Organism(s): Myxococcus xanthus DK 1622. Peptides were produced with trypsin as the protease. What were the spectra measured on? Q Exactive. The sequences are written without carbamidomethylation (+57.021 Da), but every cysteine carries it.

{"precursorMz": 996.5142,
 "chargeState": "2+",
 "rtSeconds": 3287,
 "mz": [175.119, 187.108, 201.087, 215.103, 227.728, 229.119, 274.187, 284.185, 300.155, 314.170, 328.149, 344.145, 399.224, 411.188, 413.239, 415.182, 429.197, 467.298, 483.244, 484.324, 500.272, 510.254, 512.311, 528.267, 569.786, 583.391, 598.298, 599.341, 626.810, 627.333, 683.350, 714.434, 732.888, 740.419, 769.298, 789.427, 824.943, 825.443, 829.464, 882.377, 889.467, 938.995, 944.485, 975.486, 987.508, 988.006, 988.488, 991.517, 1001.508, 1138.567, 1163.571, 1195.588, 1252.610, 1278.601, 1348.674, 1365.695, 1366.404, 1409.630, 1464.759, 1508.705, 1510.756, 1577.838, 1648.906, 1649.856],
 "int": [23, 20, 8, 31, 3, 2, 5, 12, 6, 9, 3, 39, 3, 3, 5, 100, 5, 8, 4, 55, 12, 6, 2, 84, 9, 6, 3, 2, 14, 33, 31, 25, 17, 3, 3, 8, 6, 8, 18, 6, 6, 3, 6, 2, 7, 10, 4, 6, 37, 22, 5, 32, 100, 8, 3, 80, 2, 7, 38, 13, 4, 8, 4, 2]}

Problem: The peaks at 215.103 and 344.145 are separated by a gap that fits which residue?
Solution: gap=129.042; residue=glutamate (E); residue mass=129.043

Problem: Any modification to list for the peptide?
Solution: The answer is no.

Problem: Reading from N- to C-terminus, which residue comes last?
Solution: Arginine, i.e. R.

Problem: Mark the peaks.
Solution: 175.119 (y(1) +R), 274.187 (y(2) +V), 484.324 (y(4) +PL), 583.391 (y(5) +V), 714.434 (y(6) +M), 829.464 (y(7) +D), 944.485 (y(8) +D), 1001.508 (y(9) +G), 1138.567 (y(10) +H), 569.786 (y(10)(2+)), 1195.588 (y(11) +G), 598.298 (y(11)(2+)), 1252.610 (y(12) +G), 626.810 (y(12)(2+)), 1365.695 (y(13) +L), 683.350 (y(13)(2+)), 1464.759 (y(14) +V), 732.888 (y(14)(2+)), 1577.838 (y(15) +L), 789.427 (y(15)(2+)), 824.943 (y(16)(2+) +A), 889.467 (y(17)(2+) +E), 938.995 (y(18)(2+) +V), 215.103 (b(2) +DV), 344.145 (b(3) +E), 415.182 (b(4) +A), 528.267 (b(5) +L), 627.333 (b(6) +V), 740.419 (b(7) +L), 991.517 (b(10) +GGH), 1163.571 (b(12) +GD), 1278.601 (b(13) +D), 1409.630 (b(14) +M), 1508.705 (b(15) +V), 467.298 (y(4)-NH3), 1348.674 (y(13)-NH3), 510.254 (b(5)-H2O), 187.108 (a(2)), 500.272 (a(5)), 599.341 (a(6)), 987.508 (prec-H2O(2+)), 988.006 (prec-NH3(2+)), 201.087 (internal EA), 229.119 (internal VE), 300.155 (internal VEA), 314.170 (internal EAL), 413.239 (internal VEAL), 825.443 (y(16)(2+) isotope)

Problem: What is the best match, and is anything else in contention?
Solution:
* DVEALVLGGHGDDMVPLVR | 99%

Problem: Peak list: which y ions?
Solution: y1, y2, y4, y5, y6, y7, y8, y9, y10, y11, y12, y13, y14, y15, y16, y17 and y18.

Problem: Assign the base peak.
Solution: m/z 1252.610 = y(12); the last 12 residues (GGHGDDMVPLVR), charge 1+.

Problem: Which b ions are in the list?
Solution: b2, b3, b4, b5, b6, b7, b10, b12, b13, b14 and b15.